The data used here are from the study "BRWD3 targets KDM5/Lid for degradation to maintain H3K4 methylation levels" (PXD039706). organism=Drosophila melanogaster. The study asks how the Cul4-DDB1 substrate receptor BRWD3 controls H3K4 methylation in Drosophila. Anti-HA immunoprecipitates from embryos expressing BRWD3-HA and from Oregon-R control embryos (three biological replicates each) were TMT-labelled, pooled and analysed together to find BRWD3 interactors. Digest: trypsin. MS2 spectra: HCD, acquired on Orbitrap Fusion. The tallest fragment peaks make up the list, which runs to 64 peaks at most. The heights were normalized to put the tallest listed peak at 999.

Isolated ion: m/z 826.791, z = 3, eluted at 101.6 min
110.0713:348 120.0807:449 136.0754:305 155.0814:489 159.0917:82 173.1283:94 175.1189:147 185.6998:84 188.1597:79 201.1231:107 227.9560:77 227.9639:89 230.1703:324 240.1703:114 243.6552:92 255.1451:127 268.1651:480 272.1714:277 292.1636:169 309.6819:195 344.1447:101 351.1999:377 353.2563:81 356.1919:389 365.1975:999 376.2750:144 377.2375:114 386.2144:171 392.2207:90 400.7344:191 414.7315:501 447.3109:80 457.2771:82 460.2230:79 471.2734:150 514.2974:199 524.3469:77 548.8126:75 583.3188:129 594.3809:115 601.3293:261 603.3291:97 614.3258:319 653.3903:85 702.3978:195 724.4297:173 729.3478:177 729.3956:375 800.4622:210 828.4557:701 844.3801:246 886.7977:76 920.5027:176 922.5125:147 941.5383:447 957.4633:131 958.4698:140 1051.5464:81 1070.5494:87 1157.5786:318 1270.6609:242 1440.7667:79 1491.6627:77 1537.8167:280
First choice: [+229.1629]-FHSQVIPGLLSLLDDVENPR [99%]
Mods: a TMT 6/10/11-plex tag on the N-terminus
Molecular formula: C109[13C]4H181N28[15N]O33
Intensity explained: 70%
Bond coverage: 17 of 19
Measured neutral mass: 2477.351 Da
Labelled peaks: imm. H at 110.0713, imm. F at 120.0807, int PG at 155.0814, int LS-CO at 173.1283, y1+ at 175.1189, int LS at 201.1231, tag ion at 230.1703, y2-NH3+ at 255.1451, int IPG at 268.1651, y2+ at 272.1714, b3-H2O++ at 292.1636, int LDD at 344.1447, b4-H2O++ at 356.1919, b4++ at 365.1975, b1+ at 377.2375, y3+ at 386.2144, b5++ at 414.7315, b6++ at 471.2734, b2+ at 514.2974, b3-H2O+ at 583.3188, b3+ at 601.3293, y5+ at 614.3258, y6+ at 729.3478, a5+ at 800.4622, b5+ at 828.4557, y7+ at 844.3801, b6+ at 941.5383, y8+ at 957.4633, y8+ 13C at 958.4698, y9+ at 1070.5494, y10+ at 1157.5786, y11+ at 1270.6609, y13+ at 1440.7667, y14+ at 1537.8167